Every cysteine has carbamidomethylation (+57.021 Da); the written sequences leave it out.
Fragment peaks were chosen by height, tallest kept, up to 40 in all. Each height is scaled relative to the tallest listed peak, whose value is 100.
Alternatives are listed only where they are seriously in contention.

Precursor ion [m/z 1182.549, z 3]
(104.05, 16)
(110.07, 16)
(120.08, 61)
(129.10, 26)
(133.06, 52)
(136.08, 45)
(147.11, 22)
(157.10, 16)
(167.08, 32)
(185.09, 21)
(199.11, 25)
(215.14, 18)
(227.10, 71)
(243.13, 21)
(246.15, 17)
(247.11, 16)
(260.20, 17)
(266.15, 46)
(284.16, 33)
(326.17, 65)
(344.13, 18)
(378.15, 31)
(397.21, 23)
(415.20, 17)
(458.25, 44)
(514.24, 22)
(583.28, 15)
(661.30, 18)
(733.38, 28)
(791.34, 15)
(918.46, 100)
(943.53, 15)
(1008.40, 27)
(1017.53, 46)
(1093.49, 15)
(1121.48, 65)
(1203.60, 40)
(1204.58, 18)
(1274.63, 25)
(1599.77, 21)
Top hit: GYGHVNYGCIPSVMYTFPEVAWVGQSEQELK (highly likely)
PTMs: only the fixed ones | Elemental formula: C161H233N39O48S2 | Theoretical neutral mass: 3544.6432 Da | Bonds covered: 12 of 30 | Source protein: Dihydrolipoyl dehydrogenase (NCU02407, Q7S477) | Location: 376-406 | Species: Neurospora crassa | Measured neutral mass: 3544.625 Da | Stretches of unproven order: G1-V5, N6-Y7, G8-C9, P11-F17, P18-V20, G24-Q25, S26-E29
Peaks accounted for: [(147.11, "y1+"), (260.20, "y2+"), (733.38, "y6+"), (918.46, "y8+"), (1017.53, "y9+"), (1203.60, "y10+"), (1274.63, "y11+"), (1599.77, "y14+"), (514.24, "b5+"), (791.34, "b7+"), (1008.40, "b9+"), (1121.48, "b10+"), (129.10, "y1-H2O+"), (1204.58, "y21-NH3++"), (1093.49, "a10+"), (157.10, "int VG"), (167.08, "int PS-H2O"), (185.09, "int PS"), (199.11, "int PE-CO"), (215.14, "int EL-CO"), (227.10, "int PE"), (243.13, "int EL"), (266.15, "int PSV-H2O"), (284.16, "int PSV"), (326.17, "int PEV"), (397.21, "int PEVA"), (415.20, "int PSVM"), (104.05, "M immonium"), (110.07, "H immonium"), (120.08, "F immonium"), (136.08, "Y immonium")]

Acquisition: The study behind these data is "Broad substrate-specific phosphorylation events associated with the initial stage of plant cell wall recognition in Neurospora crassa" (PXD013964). Sample source (organism): Neurospora crassa. Sample conditions: strain: FGSC 2489; genotype: wild type; medium: Vogel's salts, pre-grown on 2% sucrose; treatment: D-xylose; dose: 2 mM; time: 2 minute. Digestion protease: trypsin. Spectrometer: Q Exactive.